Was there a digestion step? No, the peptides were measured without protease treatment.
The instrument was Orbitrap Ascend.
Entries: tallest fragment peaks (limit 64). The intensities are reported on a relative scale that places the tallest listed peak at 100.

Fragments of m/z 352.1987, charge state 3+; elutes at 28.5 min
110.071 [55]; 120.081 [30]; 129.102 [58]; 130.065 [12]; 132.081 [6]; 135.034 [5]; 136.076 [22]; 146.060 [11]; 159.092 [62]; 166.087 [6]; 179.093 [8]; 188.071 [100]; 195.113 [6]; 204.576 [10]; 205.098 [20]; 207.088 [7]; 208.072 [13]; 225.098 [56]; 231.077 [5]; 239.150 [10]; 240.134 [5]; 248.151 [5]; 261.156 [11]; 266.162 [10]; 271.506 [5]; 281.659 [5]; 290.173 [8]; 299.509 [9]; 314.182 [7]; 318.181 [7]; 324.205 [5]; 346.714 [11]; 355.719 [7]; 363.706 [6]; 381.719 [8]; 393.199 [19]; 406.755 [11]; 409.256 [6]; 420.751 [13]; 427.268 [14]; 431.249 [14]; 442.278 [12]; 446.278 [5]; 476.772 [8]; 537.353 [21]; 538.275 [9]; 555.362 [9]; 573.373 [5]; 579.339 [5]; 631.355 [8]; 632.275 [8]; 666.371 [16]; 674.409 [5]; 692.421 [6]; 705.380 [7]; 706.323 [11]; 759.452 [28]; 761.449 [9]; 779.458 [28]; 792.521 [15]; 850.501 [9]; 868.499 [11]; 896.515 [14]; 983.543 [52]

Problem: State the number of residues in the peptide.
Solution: Peptide length = 9 residues.

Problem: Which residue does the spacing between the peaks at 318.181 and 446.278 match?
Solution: Difference 128.097, in line with lysine (K) (residue mass 128.095).

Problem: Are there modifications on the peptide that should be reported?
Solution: No.

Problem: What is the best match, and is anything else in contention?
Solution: ASHKGQKLW (confident)

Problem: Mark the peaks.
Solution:
ion	m/z
Imm-W	159.092
Imm-H	110.071
y8	983.543
y6	759.452
y1	205.098
y7	896.515
internal GQKL	427.268
internal KGQK	442.278
y7+++	299.509
b8	850.501
y5	631.355
internal KGQ	314.182
y2	318.181
y3	446.278